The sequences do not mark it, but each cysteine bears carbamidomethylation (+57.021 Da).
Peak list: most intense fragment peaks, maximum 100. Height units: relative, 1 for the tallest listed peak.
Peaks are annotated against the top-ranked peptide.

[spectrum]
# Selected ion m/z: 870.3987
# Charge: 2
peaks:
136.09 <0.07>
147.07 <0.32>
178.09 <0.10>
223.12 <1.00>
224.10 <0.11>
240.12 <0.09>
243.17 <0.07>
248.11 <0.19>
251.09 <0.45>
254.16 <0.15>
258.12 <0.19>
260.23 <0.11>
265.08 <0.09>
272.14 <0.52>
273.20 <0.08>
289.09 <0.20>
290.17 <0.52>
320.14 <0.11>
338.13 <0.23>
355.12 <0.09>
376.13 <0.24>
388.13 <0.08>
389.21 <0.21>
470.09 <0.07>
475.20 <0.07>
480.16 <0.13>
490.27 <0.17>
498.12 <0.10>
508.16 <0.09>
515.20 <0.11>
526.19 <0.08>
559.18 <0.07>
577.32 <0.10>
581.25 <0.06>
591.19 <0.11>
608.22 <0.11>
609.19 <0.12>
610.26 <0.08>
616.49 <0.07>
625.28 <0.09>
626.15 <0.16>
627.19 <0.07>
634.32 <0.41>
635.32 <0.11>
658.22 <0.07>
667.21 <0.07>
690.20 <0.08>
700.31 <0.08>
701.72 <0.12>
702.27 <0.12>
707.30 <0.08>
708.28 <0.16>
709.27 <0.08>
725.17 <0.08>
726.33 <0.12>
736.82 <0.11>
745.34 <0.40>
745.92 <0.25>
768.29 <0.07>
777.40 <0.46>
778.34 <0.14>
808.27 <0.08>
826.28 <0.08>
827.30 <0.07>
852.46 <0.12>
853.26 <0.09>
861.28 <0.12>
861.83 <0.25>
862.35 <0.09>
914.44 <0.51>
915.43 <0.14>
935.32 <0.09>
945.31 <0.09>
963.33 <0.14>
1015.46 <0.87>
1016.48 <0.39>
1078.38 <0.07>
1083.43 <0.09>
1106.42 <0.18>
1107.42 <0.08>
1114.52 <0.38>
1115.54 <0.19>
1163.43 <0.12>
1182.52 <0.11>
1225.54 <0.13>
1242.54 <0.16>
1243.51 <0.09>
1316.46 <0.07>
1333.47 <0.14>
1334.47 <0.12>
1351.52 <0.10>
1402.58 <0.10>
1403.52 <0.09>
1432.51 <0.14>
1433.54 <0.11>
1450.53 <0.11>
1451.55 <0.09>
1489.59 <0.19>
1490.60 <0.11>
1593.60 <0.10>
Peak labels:
y1 147.07
y2 290.17
y3 389.21
y4 490.27
y5 577.32
y6 634.32
y7 777.40
y8 914.44
y9 1015.46
y9++ 508.16
y10 1114.52
y11 1242.54
y12 1402.58
y12++ 701.72
y13 1489.59
y13++ 745.34
b2 251.09
b3 338.13
b4 498.12
b5 626.15
b6 725.17
b7 826.28
b8 963.33
b9 1106.42
b10 1163.43
b12 1351.52
b13 1450.53
b14 1593.60
y2-H2O 272.14
y5-H2O 559.18
y11-NH3 1225.54
b3-H2O 320.14
b4-H2O 480.16
b5-H2O 608.22
b5-NH3 609.19
b6-H2O 707.30
b6-NH3 708.28
b7-H2O 808.27
b8-H2O 945.31
b12-H2O 1333.47
b13-H2O 1432.51
a2 223.12
a4 470.09
a9 1078.38
precursor-H2O++ 861.28
immonium Y 136.09
b5 13C 627.19
y6 13C 635.32
b6-NH3 13C 709.27
y7 13C 778.34
y8 13C 915.43
y9 13C 1016.48
b9 13C 1107.42
y10 13C 1115.54
y11 13C 1243.51
y12 13C 1403.52
b13 13C 1451.55
y13 13C 1490.60
Top candidate: SYSCQVTHE(+14.02)GSTVE(+14.02)K 0.90
Chemical formula: C72H114N20O28S
Precursor mass error: -0.2 ppm
Matched intensity: 71%
Cleavages seen: 13 of 14

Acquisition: This one is from Homo sapiens. Pilot clinical proteomics study testing whether proteins measured in residual ThinPrep cervical cytology samples (notably MCM3 and EVPL) can discriminate women with no lesion (NILM), ASC-US and low-grade lesion or worse (≥LSIL). These runs are the label-free DDA shotgun analyses of individual patient ThinPrep samples, measured in monthly batches on two Orbitrap instruments; targeted PRM was used for quantification. The sample was digested using trypsin. Low-resolution MS/MS; allow 0.5 m/z on fragment masses.